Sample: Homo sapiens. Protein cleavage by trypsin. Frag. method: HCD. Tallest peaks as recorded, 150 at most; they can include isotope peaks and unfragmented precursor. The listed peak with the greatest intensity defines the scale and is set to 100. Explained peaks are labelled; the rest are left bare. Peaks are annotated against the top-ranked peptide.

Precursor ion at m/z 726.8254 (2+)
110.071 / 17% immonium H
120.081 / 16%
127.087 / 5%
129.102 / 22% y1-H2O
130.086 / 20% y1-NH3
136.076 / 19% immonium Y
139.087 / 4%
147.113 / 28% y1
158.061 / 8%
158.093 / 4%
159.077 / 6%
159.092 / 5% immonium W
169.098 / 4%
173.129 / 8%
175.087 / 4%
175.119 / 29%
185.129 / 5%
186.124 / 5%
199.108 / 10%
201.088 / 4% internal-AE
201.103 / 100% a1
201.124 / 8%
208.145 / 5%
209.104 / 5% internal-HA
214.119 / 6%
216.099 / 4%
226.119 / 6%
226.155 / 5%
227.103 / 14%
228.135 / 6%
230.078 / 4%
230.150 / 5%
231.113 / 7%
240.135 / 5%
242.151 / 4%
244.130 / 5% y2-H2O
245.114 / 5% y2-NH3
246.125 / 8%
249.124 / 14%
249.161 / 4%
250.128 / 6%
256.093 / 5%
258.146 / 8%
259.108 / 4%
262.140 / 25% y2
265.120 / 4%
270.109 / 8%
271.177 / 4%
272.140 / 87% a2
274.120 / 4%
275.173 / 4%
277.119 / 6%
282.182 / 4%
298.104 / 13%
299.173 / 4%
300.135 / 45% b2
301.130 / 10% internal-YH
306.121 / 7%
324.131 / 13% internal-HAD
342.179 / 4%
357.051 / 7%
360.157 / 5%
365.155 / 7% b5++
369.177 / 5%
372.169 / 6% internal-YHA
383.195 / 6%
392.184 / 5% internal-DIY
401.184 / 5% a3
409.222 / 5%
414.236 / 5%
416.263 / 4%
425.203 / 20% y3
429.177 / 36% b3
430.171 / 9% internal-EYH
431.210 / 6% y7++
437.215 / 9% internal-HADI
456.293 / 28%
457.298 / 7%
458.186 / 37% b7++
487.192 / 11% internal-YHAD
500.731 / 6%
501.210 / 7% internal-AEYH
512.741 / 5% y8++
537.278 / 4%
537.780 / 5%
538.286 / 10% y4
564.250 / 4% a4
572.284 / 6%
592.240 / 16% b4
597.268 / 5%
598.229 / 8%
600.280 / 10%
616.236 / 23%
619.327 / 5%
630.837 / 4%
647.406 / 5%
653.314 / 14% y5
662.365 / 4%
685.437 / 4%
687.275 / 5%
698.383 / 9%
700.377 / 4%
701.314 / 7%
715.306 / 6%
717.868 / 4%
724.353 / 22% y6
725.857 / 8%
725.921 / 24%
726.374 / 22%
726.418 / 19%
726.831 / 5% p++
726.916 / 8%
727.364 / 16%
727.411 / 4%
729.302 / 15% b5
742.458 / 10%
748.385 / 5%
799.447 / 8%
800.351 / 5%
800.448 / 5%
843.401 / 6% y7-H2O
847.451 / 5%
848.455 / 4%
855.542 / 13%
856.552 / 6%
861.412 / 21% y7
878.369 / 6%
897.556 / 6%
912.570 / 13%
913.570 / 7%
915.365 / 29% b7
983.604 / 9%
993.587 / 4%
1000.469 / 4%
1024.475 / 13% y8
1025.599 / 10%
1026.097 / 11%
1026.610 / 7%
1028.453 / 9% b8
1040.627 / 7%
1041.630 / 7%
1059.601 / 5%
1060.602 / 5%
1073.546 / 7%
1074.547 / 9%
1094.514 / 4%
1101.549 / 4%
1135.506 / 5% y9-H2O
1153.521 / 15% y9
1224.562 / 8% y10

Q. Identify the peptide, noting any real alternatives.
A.
1) (ac)-WAEYHADIYDK (confidence 99%)

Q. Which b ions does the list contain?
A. b2, b3, b4, b5, b7 and b8.

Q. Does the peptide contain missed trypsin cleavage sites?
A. None were missed.

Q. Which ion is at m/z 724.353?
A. The peak at m/z 724.353 is y6: the last 6 residues (ADIYDK), charge 1+.

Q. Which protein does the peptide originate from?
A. 14 kDa phosphohistidine phosphatase (PHPT1, Q9NRX4), residues 49 to 59.